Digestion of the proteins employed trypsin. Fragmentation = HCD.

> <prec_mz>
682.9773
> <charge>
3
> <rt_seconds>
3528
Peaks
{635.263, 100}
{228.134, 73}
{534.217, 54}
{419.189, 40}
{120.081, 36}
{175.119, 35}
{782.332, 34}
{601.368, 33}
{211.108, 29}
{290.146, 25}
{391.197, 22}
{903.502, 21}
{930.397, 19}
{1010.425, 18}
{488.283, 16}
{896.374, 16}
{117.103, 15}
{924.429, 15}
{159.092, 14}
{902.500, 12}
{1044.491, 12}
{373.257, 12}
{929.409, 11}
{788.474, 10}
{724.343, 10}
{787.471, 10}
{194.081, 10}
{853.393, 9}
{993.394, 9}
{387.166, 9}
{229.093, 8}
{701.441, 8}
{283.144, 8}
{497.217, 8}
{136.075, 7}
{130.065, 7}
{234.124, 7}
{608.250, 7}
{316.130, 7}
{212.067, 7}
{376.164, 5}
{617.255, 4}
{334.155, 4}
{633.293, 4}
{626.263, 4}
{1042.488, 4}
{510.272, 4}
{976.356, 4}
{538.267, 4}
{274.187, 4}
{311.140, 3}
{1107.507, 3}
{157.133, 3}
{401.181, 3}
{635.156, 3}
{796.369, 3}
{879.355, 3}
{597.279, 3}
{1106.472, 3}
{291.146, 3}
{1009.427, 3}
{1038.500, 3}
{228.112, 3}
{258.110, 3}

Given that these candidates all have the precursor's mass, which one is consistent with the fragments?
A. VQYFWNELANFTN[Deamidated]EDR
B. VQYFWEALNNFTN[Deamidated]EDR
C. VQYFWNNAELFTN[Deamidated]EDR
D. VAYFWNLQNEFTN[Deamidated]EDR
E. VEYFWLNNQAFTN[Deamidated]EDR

B fits best. The matched b and y ions number 11 for A, 14 for B, 10 for C, 6 for D and 6 for E.

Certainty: firm
Peaks accounted for: y5 at 635.263 | b2 at 228.134 | y4 at 534.217 | y3 at 419.189 | F immonium at 120.081 | y1 at 175.119 | y6 at 782.332 | b2-NH3 at 211.108 | y2 at 290.146 | b3 at 391.197 | y8 at 1010.425 | y7 at 896.374 | b7 at 924.429 | W immonium at 159.092 | b5 at 724.343 | b6 at 853.393 | y8-NH3 at 993.394 | internal WEA at 387.166 | internal NN at 229.093 | internal YF-CO at 283.144 | internal YFW at 497.217 | Y immonium at 136.075 | internal WE at 316.130 | internal NNF at 376.164 | y5-H2O at 617.255 | internal FW at 334.155 | internal YFWE at 626.263 | a4 at 510.272 | b4 at 538.267 | internal YF at 311.140 | y3-H2O at 401.181 | y7-NH3 at 879.355 | y9-NH3 at 1106.472